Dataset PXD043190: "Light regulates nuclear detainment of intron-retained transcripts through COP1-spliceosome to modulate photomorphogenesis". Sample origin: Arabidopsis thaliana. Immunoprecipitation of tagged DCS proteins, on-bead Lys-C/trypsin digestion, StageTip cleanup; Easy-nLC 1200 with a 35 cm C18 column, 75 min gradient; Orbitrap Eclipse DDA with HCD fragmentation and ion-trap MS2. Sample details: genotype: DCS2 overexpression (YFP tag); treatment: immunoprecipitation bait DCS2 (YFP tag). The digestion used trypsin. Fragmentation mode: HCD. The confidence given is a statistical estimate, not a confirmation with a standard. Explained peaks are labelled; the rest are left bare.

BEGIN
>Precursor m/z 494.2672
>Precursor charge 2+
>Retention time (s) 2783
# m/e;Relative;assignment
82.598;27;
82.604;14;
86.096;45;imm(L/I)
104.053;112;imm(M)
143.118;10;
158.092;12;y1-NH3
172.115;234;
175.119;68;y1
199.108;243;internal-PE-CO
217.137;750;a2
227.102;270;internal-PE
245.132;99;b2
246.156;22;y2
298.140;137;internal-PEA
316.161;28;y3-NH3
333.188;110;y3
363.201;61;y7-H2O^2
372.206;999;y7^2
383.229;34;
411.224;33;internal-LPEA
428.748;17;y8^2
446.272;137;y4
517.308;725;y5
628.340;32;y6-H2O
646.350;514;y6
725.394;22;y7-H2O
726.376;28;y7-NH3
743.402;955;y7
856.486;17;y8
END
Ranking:
- MLPEAISAR (99%)
Formula: C42H74N12O13S | Precursor mass error: -2.1 ppm | Neutral mass: 986.520 Da | Order not fixed by the main ion series: none